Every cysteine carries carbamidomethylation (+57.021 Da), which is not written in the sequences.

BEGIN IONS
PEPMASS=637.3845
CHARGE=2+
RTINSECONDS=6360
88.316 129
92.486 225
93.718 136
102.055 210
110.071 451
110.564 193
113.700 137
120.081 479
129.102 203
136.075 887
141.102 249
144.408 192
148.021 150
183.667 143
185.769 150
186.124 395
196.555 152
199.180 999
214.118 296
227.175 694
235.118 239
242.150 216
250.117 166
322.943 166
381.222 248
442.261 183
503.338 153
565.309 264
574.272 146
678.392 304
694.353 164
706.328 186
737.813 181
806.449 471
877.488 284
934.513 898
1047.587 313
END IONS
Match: LLIGAGALAYGVR - 99%
Modifications: none
Molecular formula: C59H100N16O15
Intensity explained: 48%
Protein: Prohibitin (PHB2, A0A671UQ77)
Position in protein: 36-48
Protein's organism: Sparus aurata
Neutral mass: 1272.754 Da
Order not shown by the fragments: G6-A7, A9-R13
Matched peaks: y5 at 565.309; y6 +L at 678.392; y8 +GA at 806.449; y9 +A at 877.488; y10 +G at 934.513; y11 +I at 1047.587; b2 +LL at 227.175; a2 at 199.180; int IGA at 242.150; immonium Y at 136.075

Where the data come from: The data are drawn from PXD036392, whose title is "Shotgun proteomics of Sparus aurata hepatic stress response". The specimen is from Sparus aurata. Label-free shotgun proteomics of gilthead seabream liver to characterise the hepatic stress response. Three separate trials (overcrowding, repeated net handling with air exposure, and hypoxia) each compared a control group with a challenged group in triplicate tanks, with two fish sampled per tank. Experimental condition: material: liver; trial: overcrowding; time: 54 days. Protease: trypsin. Spectrometer: Q Exactive.